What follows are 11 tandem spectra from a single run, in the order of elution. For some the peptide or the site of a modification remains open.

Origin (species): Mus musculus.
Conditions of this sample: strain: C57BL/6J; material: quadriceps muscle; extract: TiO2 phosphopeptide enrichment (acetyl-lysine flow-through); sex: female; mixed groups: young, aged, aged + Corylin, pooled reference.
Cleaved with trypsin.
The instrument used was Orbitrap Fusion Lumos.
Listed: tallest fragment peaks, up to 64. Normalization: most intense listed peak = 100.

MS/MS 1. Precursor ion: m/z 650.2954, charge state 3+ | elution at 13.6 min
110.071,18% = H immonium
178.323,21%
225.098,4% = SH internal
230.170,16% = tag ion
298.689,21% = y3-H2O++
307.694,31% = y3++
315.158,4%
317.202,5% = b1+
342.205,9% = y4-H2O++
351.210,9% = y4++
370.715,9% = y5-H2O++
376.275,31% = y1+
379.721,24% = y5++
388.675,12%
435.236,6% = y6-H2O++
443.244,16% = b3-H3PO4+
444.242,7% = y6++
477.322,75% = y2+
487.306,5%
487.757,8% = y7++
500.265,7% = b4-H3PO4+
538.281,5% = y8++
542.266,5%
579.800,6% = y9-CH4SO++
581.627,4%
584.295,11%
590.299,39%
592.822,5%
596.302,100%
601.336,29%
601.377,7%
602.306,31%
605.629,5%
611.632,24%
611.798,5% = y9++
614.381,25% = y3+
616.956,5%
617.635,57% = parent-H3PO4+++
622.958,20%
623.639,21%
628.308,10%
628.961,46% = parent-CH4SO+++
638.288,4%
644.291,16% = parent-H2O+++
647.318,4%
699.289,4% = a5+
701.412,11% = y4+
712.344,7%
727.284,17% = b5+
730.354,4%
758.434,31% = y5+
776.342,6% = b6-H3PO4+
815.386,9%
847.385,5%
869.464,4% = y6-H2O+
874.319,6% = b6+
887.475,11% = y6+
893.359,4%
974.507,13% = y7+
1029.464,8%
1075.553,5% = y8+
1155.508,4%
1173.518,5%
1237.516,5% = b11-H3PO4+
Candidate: [TMT6plex]-SGS[Phospho]GEM[Oxidation]TSEGSHTK[TMT6plex] - fairly confident; else [TMT6plex]-S[Phospho]GSGEM[Oxidation]TSEGSHTK[TMT6plex] - doubtful
Positional isomers that this scan does not fully resolve.
Protein: Bridge-like lipid transfer protein family member 3B (Bltp3b, A2RSJ4)
Location: 986-999
Stretches of unproven order: G2-E5

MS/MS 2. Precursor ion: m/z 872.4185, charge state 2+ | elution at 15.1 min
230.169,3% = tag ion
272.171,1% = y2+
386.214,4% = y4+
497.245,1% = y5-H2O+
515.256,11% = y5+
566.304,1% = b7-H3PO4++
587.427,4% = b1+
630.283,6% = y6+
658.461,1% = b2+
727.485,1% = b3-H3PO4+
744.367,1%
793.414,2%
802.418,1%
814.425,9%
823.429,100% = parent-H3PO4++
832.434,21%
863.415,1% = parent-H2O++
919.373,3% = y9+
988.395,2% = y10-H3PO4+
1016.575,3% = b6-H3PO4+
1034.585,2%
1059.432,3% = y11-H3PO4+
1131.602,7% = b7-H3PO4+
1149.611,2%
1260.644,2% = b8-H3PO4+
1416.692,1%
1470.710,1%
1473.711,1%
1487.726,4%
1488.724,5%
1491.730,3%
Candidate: [TMT6plex]-K[TMT6plex]AS[Phospho]SSDDEGGPR - fairly confident
Protein: A-kinase anchor protein 12 (Akap12, Q9WTQ5)
Location: 680-691
Stretches of unproven order: S4-D6, P11-R12

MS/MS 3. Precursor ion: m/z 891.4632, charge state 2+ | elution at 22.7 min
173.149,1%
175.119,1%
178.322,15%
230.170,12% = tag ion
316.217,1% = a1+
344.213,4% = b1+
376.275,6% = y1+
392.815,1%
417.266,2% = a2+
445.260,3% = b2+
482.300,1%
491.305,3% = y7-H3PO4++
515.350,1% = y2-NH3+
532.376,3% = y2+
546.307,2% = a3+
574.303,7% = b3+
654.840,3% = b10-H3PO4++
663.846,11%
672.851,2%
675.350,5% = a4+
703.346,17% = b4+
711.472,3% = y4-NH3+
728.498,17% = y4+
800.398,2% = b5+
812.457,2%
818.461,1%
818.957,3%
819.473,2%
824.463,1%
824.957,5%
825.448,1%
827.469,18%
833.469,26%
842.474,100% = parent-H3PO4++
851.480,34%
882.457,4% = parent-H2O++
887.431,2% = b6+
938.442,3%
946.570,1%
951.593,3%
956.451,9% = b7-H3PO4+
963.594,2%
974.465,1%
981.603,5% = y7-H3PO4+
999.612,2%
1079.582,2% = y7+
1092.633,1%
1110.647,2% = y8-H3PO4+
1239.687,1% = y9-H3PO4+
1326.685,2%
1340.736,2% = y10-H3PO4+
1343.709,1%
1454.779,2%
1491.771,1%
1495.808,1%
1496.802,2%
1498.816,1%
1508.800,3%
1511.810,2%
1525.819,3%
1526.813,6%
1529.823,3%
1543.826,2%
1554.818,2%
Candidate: [TMT6plex]-NTEEPSS[Phospho]PVRK[TMT6plex] - confident
Protein: Zinc finger CCCH domain-containing protein 13 (Zc3h13, E9Q784)
Location: 104-114
Stretches of unproven order: P8-V9

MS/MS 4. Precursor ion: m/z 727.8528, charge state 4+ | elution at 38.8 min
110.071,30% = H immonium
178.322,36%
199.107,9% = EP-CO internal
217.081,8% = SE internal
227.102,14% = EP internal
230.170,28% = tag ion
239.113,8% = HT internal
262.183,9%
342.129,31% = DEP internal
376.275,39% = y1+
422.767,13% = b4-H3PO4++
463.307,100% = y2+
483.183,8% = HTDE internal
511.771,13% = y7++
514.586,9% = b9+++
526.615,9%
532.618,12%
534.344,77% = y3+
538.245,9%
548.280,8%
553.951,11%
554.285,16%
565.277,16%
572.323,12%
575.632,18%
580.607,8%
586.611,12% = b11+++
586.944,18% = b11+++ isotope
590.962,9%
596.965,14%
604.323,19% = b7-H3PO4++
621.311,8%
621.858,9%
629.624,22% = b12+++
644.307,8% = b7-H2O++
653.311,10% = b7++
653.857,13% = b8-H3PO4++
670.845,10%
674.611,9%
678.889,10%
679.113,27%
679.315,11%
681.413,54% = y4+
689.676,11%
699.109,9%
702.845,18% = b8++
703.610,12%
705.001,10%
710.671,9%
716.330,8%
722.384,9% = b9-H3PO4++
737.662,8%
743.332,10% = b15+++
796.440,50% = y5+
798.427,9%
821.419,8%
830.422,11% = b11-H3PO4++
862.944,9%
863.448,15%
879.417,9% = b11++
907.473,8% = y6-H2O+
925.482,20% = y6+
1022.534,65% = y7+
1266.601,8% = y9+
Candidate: [TMT6plex]-K[TMT6plex]TSS[Phospho]M[Oxidation]SEVHTDEPEDFASK[TMT6plex] - tentative; else [TMT6plex]-K[TMT6plex]TS[Phospho]SM[Oxidation]SEVHTDEPEDFASK[TMT6plex] - doubtful; else [TMT6plex]-K[TMT6plex]T[Phospho]SSM[Oxidation]SEVHTDEPEDFASK[TMT6plex] - doubtful
Positional isomers that this scan does not fully resolve.
Protein: Sodium/calcium exchanger 3 (Slc8a3, S4R2P9)
Location: 379-397

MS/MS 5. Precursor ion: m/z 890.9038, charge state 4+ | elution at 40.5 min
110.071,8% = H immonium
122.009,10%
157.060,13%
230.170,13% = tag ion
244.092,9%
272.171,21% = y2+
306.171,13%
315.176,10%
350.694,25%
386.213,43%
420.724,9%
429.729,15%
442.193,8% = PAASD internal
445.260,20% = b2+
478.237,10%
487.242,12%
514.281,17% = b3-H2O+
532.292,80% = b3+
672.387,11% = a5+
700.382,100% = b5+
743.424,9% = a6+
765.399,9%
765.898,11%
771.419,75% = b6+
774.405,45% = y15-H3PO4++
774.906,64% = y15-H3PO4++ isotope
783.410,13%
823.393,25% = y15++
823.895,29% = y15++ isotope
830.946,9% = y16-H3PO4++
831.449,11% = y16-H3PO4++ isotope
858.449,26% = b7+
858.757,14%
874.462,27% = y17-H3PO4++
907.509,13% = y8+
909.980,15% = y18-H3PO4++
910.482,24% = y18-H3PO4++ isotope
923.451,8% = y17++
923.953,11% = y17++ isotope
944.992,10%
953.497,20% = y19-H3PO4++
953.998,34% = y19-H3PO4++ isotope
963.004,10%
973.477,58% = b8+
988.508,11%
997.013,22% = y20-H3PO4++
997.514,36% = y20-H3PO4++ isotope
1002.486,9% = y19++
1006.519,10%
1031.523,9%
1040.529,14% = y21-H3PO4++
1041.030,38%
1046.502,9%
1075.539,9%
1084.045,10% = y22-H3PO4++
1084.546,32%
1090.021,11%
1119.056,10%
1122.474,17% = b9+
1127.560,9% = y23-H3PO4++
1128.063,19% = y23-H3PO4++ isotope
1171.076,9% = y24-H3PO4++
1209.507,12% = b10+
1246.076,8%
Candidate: [TMT6plex]-SQSPAASDC[Methylthio]SSSSSSASLPSSGRSS[Phospho]LGSHQLPR - doubtful; else [TMT6plex]-SQSPAASDC[Methylthio]SSSSSSASLPS[Phospho]SGRSSLGSHQLPR - doubtful; else [TMT6plex]-SQSPAASDC[Methylthio]SSSSSSASLPSSGRS[Phospho]SLGSHQLPR - doubtful; else [TMT6plex]-SQSPAASDC[Methylthio]SSSSSSASLPSS[Phospho]GRSSLGSHQLPR - doubtful
Positional isomers that this scan does not fully resolve.
Protein: BAG family molecular chaperone regulator 3 (Bag3, Q9JLV1)
Location: 177-209

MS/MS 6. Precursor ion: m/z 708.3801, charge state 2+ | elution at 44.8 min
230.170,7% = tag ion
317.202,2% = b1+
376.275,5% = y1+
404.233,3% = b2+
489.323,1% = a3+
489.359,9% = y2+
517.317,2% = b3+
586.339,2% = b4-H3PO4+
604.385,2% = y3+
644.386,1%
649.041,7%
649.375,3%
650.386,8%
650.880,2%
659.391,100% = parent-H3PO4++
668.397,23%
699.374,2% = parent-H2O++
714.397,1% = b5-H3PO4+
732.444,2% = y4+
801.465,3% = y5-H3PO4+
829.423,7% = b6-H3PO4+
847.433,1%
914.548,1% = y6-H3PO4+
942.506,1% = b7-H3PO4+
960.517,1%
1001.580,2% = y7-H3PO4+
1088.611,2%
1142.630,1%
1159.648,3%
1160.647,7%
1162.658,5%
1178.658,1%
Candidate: [TMT6plex]-SSIS[Phospho]QDLK[TMT6plex] - confident
Protein: Cardiomyopathy-associated protein 5 (Cmya5, Q70KF4)
Location: 2053-2060
Stretches of unproven order: none

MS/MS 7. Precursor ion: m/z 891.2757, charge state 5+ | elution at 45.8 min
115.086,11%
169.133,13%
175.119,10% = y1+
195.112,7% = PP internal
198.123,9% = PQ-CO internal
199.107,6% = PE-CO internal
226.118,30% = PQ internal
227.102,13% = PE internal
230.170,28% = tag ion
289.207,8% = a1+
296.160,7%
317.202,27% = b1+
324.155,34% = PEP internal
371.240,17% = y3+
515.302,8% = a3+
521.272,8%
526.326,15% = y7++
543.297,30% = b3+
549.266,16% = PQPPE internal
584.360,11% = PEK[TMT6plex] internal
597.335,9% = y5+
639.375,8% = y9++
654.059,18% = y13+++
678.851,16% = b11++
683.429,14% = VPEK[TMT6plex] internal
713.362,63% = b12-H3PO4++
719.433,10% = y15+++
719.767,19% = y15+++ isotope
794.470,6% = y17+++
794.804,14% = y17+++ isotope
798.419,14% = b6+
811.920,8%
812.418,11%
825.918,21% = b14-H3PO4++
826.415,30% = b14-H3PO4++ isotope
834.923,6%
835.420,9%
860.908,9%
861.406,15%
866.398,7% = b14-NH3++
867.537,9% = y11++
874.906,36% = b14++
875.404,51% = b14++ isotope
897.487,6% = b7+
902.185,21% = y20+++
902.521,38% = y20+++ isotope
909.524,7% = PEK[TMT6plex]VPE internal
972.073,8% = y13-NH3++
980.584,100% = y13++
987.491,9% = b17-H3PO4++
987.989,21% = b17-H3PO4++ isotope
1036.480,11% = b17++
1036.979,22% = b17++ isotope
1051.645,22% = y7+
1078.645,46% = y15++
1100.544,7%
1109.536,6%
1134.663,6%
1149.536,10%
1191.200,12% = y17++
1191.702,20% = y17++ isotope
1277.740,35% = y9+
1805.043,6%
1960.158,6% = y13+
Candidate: [TMT6plex]-SPEPSAVTSRDS[Phospho]PQPPEPQPVPEK[TMT6plex]VPEPK[TMT6plex]PEPVR - fairly confident
Protein: Striated muscle-specific serine/threonine-protein kinase (Speg, Q62407)
Location: 2196-2229
Stretches of unproven order: P2-E3, P4-A6, T8-D11, S12-Q14, P15-E17, P18-Q19, P20-V21, P22-E23, K24-V25, P26-E27, P28-K29, P30-E31, P32-V33

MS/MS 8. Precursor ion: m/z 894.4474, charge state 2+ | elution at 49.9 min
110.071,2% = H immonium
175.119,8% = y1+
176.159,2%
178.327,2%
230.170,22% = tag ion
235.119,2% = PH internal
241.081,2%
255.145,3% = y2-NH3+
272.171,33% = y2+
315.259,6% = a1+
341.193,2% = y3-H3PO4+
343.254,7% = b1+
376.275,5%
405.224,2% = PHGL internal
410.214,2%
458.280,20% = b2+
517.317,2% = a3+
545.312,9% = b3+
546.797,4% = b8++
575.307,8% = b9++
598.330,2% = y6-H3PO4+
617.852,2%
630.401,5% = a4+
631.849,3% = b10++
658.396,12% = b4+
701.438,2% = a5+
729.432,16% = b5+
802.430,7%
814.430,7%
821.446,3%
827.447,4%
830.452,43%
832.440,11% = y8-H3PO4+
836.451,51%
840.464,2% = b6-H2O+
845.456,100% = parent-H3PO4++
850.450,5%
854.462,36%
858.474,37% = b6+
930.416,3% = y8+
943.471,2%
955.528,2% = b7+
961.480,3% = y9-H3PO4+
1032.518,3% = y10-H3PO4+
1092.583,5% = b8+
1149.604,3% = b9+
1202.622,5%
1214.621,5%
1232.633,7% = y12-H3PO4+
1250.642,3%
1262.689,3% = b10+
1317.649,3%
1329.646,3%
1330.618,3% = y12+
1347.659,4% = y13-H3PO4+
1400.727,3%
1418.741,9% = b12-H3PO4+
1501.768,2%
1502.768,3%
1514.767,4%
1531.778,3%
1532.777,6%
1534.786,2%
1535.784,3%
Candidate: [TMT6plex]-LDSLAEPHGLSS[Phospho]PR - fairly confident
Protein: Rho guanine nucleotide exchange factor 5 (Arhgef5, E9Q7D5)
Location: 1099-1112
Stretches of unproven order: S11-S12

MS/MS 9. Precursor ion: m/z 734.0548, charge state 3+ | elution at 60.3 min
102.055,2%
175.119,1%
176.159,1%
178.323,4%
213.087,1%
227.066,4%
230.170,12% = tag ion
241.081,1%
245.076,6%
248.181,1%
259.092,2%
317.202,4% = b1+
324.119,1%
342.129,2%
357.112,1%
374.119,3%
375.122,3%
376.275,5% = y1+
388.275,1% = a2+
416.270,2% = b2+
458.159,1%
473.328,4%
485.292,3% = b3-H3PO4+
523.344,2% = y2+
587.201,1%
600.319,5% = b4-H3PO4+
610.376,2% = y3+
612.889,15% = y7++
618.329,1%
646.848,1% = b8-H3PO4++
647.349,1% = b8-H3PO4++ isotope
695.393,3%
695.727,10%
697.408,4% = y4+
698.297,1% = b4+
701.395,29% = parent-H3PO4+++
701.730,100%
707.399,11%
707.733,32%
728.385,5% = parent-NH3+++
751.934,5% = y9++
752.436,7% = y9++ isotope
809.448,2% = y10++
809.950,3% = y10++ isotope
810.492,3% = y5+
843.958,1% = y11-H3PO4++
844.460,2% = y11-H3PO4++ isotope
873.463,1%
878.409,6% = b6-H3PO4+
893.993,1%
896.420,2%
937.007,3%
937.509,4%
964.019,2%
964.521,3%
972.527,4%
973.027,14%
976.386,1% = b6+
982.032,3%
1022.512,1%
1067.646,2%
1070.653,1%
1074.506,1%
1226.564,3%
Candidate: [TMT6plex]-SVS[Phospho]DYDGK[TMT6plex]LSSFK[TMT6plex] - confident
Protein: Protein disulfide-isomerase (P4hb, P09103)
Location: 266-278
Stretches of unproven order: Y5-D6, G7-K8

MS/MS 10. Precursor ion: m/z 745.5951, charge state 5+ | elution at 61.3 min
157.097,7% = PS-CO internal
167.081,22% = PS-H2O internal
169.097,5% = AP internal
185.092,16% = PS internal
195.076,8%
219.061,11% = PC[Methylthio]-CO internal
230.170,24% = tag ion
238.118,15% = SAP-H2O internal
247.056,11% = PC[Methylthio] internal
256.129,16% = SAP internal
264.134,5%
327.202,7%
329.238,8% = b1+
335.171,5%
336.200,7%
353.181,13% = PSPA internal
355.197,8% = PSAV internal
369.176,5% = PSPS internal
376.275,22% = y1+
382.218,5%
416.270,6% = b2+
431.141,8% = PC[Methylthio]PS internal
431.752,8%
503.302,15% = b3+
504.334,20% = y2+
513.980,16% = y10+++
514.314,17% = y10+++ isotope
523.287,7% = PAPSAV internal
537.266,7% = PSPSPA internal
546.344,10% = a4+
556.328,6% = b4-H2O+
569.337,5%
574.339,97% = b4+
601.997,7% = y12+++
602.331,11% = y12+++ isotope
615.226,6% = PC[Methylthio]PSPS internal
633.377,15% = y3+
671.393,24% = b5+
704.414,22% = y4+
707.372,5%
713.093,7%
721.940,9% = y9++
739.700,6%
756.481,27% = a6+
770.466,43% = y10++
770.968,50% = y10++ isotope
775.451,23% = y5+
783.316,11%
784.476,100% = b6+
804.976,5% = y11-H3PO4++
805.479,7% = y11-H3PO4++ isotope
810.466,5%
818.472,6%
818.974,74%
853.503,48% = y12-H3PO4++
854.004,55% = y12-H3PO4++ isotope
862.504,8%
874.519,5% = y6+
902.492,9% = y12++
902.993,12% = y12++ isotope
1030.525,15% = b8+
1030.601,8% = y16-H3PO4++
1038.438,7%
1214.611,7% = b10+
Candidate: [TMT6plex]-VSSAPIPC[Methylthio]PSPSPAPSAVPS[Phospho]PPK[TMT6plex]NVAAEQK[TMT6plex] - confident
Protein: BAG family molecular chaperone regulator 3 (Bag3, Q9JLV1)
Location: 371-400
Stretches of unproven order: P7-C8, P9-S10, P11-V18, P19-S20, P22-N24

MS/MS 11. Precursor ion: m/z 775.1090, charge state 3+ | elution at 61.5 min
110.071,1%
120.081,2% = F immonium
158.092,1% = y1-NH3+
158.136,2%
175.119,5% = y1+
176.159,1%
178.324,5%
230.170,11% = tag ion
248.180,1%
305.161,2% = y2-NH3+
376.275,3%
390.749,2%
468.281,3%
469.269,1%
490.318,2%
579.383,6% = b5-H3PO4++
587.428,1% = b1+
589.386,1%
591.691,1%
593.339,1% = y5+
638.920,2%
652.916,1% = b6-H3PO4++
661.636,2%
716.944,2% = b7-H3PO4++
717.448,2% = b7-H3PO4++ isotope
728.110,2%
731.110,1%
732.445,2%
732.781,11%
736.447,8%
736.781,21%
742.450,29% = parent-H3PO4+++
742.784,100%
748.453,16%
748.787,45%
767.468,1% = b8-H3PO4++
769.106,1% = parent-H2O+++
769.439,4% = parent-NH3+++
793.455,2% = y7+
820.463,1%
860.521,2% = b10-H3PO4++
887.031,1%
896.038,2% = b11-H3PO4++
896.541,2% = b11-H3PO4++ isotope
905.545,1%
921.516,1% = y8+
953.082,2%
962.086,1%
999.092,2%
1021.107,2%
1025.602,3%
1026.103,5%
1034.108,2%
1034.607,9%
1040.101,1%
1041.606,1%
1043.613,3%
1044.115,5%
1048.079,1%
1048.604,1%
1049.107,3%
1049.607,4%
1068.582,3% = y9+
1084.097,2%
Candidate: [TMT6plex]-K[TMT6plex]K[TMT6plex]GSS[Phospho]FQTVSALFR - leaning; else [TMT6plex]-K[TMT6plex]K[TMT6plex]GS[Phospho]SFQTVSALFR - doubtful
Positional isomers that this scan does not fully resolve.